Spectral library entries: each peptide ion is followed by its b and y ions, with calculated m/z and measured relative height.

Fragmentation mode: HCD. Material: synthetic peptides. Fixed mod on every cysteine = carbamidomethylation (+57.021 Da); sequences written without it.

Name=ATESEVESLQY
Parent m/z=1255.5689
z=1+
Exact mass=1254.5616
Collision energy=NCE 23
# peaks
310.140|10 [y2]
389.167|3 [b4]
423.224|3 [y3]
510.256|5 [y4]
518.209|22 [b5]
617.278|51 [b6]
639.298|34 [y5]
738.367|19 [y6]
746.320|78 [b7]
833.352|64 [b8]
867.409|5 [y7]
946.436|100 [b9]
954.441|7 [y8]
1074.495|97 [b10]
1083.484|3 [y9]
//

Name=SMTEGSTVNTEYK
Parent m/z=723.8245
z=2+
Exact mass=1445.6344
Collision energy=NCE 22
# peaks
147.113|5 [y1]
219.080|55 [b2]
310.176|14 [y2]
320.127|18 [b3]
439.219|5 [y3]
449.170|18 [b4]
506.192|5 [b5]
540.266|7 [y4]
593.224|5 [b6]
614.788|9 [y11++]
654.309|23 [y5]
753.378|11 [y6]
793.340|5 [b8]
854.425|16 [y7]
941.457|16 [y8]
998.479|64 [y9]
1127.521|27 [y10]
1137.473|5 [b11]
1228.569|100 [y11]
//

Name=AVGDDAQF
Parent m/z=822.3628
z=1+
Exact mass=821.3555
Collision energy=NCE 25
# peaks
166.086|76 [y1]
171.113|15 [b2]
228.134|4 [b3]
294.145|44 [y2]
343.161|11 [b4]
365.182|9 [y3]
458.188|40 [b5]
529.225|61 [b6]
652.257|25 [y6]
657.284|100 [b7]
//

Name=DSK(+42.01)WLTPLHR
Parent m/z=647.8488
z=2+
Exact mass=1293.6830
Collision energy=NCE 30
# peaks
175.119|22 [y1]
203.066|2 [b2]
312.178|10 [y2]
373.172|83 [b3]
425.262|3 [y3]
461.767|1 [y7++]
522.315|86 [y4]
546.819|20 [y8++]
559.251|24 [b4]
590.335|9 [y9++]
623.362|89 [y5]
672.335|9 [b5]
736.446|100 [y6]
773.383|6 [b6]
922.526|99 [y7]
1092.631|4 [y8]
1120.579|3 [b9]
//

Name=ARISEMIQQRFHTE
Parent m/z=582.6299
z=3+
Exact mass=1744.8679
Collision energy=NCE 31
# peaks
148.060|41 [y1]
228.146|3 [b2]
249.108|51 [y2]
344.676|7 [b6++]
345.172|1 [y5++]
386.167|6 [y3]
401.218|4 [b7++]
428.262|3 [b4]
473.230|4 [y7++]
529.773|3 [y8++]
557.304|28 [b5]
595.293|4 [y9++]
607.327|26 [b10++]
680.861|36 [b11++]
688.345|49 [b6]
689.337|23 [y5]
703.330|3 [y11++]
749.391|100 [b12++]
759.872|9 [y12++]
801.429|19 [b7]
817.395|13 [y6]
929.487|4 [b8]
945.454|16 [y7]
1058.538|3 [y8]
//

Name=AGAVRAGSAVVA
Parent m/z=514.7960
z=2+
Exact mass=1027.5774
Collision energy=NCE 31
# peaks
189.123|29 [y2]
335.685|2 [b8++]
371.204|11 [b9++]
420.738|4 [b10++]
455.272|2 [b5]
670.363|5 [b8]
741.400|44 [b9]
840.469|100 [b10]
939.537|2 [b11]
//

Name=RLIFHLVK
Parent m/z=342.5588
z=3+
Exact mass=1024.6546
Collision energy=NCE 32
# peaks
147.113|30 [y1]
246.181|17 [y2]
248.666|6 [y4++]
270.192|38 [b2]
334.206|26 [b5++]
359.265|9 [y3]
383.277|43 [b3]
390.748|3 [b6++]
440.282|5 [b7++]
496.324|6 [y4]
530.345|100 [b4]
643.393|2 [y5]
667.404|34 [b5]
//

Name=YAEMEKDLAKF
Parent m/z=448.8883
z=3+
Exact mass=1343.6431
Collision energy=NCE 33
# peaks
166.086|100 [y1]
235.108|20 [b2]
294.181|30 [y2]
361.216|6 [y6++]
364.150|8 [b3]
365.218|12 [y3]
478.302|9 [y4]
491.257|10 [y8++]
555.779|10 [y9++]
591.297|13 [y10++]
593.329|14 [y5]
721.424|15 [y6]
850.467|12 [y7]
981.507|15 [y8]
//